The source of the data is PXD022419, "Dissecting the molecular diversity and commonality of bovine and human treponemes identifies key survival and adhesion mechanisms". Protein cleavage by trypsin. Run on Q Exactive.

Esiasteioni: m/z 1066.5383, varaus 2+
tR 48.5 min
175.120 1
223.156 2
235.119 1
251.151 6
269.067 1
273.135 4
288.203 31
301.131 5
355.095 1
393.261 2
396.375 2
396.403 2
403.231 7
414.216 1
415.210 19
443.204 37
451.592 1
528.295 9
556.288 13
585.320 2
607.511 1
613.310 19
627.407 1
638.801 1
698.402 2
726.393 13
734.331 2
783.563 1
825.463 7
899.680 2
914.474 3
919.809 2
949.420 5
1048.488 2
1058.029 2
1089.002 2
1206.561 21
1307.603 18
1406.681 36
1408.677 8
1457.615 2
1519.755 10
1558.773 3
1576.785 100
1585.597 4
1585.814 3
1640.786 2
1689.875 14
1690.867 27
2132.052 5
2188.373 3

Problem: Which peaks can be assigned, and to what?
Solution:
1576.79 y15+
443.20 b4+
1406.68 y13+
288.20 y2+
1690.87 y16+ iso1
1206.56 y11+
415.21 a4+
613.31 b6+
1307.60 y12+
1689.88 y16+
556.29 b5+
726.39 b7+
1519.76 y14+
528.30 a5+
403.23 y3+
825.46 b8+
251.15 int(HI)
2132.05 parent+
301.13 int(YH)
949.42 y8+
273.14 int(YH-CO)
1558.77 y15-H2O+
698.40 a7+
223.16 int(HI-CO)
734.33 y6+
1048.49 y9+
1058.03 parent-NH3++
175.12 y1+
414.22 int(YHI)

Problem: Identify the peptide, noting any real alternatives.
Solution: AAYHIGIVTGTVSQSEDDLR, confident, 99%

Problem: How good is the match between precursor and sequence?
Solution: Using the theoretical m/z of 1066.5346, one obtains an error of +3.5 ppm.

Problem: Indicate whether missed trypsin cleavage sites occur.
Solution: None were missed.

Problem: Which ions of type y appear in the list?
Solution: y1, y2, y3, y6, y8, y9, y11, y12, y13, y14, y15 and y16.

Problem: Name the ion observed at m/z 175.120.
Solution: m/z 175.120: y1+, the last residue (R), charge 1+.